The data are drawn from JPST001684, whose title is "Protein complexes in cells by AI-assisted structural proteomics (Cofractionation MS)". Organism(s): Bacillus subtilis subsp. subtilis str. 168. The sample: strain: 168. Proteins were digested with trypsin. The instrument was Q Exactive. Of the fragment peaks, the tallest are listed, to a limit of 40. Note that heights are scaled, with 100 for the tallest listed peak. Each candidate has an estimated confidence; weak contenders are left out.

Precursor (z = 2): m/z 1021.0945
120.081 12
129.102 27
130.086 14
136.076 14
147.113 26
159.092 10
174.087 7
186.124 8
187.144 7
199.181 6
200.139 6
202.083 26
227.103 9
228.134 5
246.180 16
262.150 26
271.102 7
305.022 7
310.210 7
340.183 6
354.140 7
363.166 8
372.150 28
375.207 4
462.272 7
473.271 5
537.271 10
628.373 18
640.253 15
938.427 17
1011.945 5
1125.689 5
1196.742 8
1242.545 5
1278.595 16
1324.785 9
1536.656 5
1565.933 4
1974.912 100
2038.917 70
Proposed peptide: TFNIAGLQASAIIIPDRLK (0.90)
Modifications: none
Monoisotopic mass: 2040.1732 Da
Precursor mass error: +0.6 ppm
Intensity explained: 22%
From protein: Cystathionine beta-lyase PatB (patB, Q08432)
Location: 235-253
Taxon: Bacillus subtilis
Order not shown by the fragments: T1-N3, A5-L7, S10-I14, P15-L18
Peak assignments:
120.081 12 immonium F
129.102 27 y1-H2O
130.086 14 y1-NH3
136.076 14 none
147.113 26 y1
159.092 10 none
174.087 7 none
186.124 8 none
187.144 7 none
199.181 6 none
200.139 6 none
202.083 26 none
227.103 9 none
228.134 5 none
246.180 16 none
262.150 26 none
271.102 7 none
305.022 7 none
310.210 7 none
340.183 6 none
354.140 7 none
363.166 8 b3
372.150 28 none
375.207 4 none
462.272 7 none
473.271 5 none
537.271 10 none
628.373 18 y5
640.253 15 none
938.427 17 none
1011.945 5 none
1125.689 5 y10
1196.742 8 y11
1242.545 5 none
1278.595 16 none
1324.785 9 y12
1536.656 5 none
1565.933 4 y15
1974.912 100 none
2038.917 70 none